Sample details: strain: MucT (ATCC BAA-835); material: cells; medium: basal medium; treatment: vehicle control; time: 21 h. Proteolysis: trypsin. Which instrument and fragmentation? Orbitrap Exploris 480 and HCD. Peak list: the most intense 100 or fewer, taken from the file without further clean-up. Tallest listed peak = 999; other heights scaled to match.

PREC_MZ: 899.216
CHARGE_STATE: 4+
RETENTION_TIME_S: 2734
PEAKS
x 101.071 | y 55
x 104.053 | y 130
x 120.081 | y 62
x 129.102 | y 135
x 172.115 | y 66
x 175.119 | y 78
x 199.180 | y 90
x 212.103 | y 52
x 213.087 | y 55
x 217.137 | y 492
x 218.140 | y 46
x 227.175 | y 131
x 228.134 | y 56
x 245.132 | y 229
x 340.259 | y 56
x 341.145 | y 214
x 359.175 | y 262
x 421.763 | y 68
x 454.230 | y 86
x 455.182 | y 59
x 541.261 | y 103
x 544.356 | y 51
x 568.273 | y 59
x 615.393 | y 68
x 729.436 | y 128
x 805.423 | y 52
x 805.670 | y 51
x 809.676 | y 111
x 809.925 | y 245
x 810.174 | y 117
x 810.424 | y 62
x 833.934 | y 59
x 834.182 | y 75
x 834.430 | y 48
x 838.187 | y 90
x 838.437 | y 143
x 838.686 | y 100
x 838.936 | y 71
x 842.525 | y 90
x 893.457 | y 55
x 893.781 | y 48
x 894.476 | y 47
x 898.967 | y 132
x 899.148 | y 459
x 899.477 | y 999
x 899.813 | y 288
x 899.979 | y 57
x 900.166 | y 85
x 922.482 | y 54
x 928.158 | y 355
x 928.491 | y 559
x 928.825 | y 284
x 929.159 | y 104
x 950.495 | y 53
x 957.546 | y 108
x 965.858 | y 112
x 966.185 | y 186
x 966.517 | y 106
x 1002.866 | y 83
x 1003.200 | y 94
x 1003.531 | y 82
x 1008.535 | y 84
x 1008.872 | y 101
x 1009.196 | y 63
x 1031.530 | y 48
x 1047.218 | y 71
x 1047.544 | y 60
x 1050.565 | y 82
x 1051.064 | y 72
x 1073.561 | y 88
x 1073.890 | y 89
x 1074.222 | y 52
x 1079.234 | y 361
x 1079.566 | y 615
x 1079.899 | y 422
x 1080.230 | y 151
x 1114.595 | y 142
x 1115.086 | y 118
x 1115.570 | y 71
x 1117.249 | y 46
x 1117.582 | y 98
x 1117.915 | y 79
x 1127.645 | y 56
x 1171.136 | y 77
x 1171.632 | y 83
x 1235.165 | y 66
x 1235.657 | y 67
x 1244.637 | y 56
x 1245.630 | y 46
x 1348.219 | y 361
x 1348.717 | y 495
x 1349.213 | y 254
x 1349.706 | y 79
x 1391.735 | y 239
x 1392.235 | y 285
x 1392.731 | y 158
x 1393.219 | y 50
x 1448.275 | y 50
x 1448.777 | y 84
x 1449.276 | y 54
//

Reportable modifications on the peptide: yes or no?
No, there is none to report.

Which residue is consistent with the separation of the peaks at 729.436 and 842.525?
That is a gap of 113.089, so it matches leucine or isoleucine (L/I) (residue mass 113.084).

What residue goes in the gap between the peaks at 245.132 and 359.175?
A residue mass of 114.043, that of asparagine (N), matches the observed gap of 114.043.

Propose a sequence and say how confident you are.
MINPDQLSPEQIQSIRTWAEEGLDLNAIQKR
Chance of being right: 0.99
Other contenders: none found

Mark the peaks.
1079.566 -> y28³⁺ 13C, 928.491 -> y24³⁺ 13C, 1348.717 -> y23²⁺ 13C, 217.137 -> a2, 1079.899 -> y28³⁺ 13C2, 1348.219 -> y23²⁺, 1079.234 -> y28³⁺, 928.158 -> y24³⁺, 1392.235 -> y24²⁺ 13C, 928.825 -> y24³⁺ 13C2, 359.175 -> b3, 1349.213 -> y23²⁺ 13C2, 809.925 -> y28⁴⁺ 13C, 1391.735 -> y24²⁺, 245.132 -> b2, 341.145 -> int. PDQ, 966.185 -> y25³⁺ 13C, 1392.731 -> y24²⁺ 13C2, 1080.230 -> y28³⁺ 13C3, 838.437 -> y29⁴⁺ 13C, 1114.595 -> y19²⁺, 104.053 -> imm. M, 729.436 -> y6, 810.174 -> y28⁴⁺ 13C2, 965.858 -> y25³⁺, 809.676 -> y28⁴⁺, 957.546 -> y8, 966.517 -> y25³⁺ 13C2, 929.159 -> y24³⁺ 13C3, 541.261 -> int. PDQLS, 1008.872 -> y26³⁺ 13C, 838.686 -> y29⁴⁺ 13C2, 1117.582 -> y29³⁺ 13C, 842.525 -> y7, 838.187 -> y29⁴⁺, 454.230 -> int. PDQL, 1448.777 -> y25²⁺ 13C, 1008.535 -> y26³⁺, 1171.632 -> y20²⁺ 13C, 1050.565 -> y18²⁺, 1117.915 -> y29³⁺ 13C2, 1349.706 -> y23²⁺ 13C3, 175.119 -> y1, 1171.136 -> y20²⁺, 1051.064 -> y18²⁺ 13C, 838.936 -> y29⁴⁺ 13C3, 615.393 -> y5, 421.763 -> y7²⁺, 1235.657 -> y21²⁺ 13C, 1235.165 -> y21²⁺, 810.424 -> y28⁴⁺ 13C3, 1127.645 -> y10, 228.134 -> int. IN, 101.071 -> imm. Q, 213.087 -> int. PD, 1449.276 -> y25²⁺ 13C2, 950.495 -> y16²⁺, 212.103 -> int. NP, 544.356 -> y4, 1448.275 -> y25²⁺, 218.140 -> a2 13C, 1117.249 -> y29³⁺